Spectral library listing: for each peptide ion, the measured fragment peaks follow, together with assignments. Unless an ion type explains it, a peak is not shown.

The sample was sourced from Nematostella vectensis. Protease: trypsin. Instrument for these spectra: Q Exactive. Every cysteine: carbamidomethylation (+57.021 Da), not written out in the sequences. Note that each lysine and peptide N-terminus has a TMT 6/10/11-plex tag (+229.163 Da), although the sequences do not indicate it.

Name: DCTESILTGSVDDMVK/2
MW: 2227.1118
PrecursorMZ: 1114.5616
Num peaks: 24
133.043 17 imm(C(cam))
230.169 100 whole tag
345.198 21 b(1)
376.274 89 y(1)
475.342 13 y(2)
606.275 11 b(3)
606.382 46 y(3)
707.319 10 a(4)
721.408 27 y(4)
735.316 26 b(4)
822.347 44 b(5)
836.435 13 y(5)
907.437 14 a(6)
917.421 14 b(6)-H2O
935.429 38 b(6)
1022.529 12 y(7)
1048.513 38 b(7)
1079.554 24 y(8)
1105.546 17 precursor-H2O++
1149.561 12 b(8)
1180.610 27 y(9)
1293.691 22 y(10)
1507.704 11 b(12)
1622.725 20 b(13)
Est. probability: 99%

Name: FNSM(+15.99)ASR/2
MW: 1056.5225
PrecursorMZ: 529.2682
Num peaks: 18
112.087 22 imm(R-NH3)
158.092 41 y(1)-NH3
175.118 100 y(1)
230.169 80 whole tag
245.123 44 y(2)-NH3
262.150 10 y(2)
333.187 14 y(3)
349.242 54 a(1)
377.237 25 b(1)
463.286 10 a(2)
491.279 20 b(2)
520.262 12 precursor-H2O++
550.316 33 a(3)
578.311 34 b(3)
617.297 28 y(6)-CH4SO
661.348 34 b(4)-CH4SO
725.345 11 b(4)
732.384 41 b(5)-CH4SO
Est. probability: 99%